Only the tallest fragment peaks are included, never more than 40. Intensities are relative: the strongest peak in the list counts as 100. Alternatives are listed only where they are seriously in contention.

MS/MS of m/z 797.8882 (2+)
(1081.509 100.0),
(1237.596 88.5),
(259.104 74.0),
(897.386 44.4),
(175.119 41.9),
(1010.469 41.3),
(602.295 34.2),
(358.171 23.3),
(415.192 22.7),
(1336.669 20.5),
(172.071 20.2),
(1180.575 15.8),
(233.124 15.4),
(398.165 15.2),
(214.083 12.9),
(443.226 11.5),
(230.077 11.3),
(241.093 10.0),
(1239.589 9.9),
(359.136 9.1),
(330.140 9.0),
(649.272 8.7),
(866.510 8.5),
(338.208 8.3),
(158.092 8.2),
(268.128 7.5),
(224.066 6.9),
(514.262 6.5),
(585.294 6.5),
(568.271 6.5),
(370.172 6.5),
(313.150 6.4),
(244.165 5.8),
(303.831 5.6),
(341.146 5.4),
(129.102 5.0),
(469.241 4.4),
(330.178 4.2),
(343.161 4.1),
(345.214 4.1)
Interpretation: (+57.02)-SNVGVALTFNC(+57.02)AER 55%
Peak identities: 1081.51: y9, 1237.60: y11, 259.10: b2, 897.39: y7, 175.12: y1, 1010.47: y8, 358.17: b3, 415.19: b4, 1336.67: y12, 1180.58: y10, 398.17: b4-NH3, 241.09: b2-H2O, 649.27: y5, 158.09: y1-NH3, 514.26: b5, 585.29: b6, 568.27: b6-NH3, 341.15: b3-NH3, 330.18: a3

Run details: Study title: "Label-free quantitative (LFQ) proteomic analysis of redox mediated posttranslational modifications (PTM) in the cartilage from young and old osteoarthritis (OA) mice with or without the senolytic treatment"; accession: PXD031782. This one is from Mus musculus. Sample details: strain: C57BL/6; material: knee joint cartilage; health: osteoarthritis (anterior cruciate ligament transection). Protease used: trypsin. Measured on Q Exactive HF.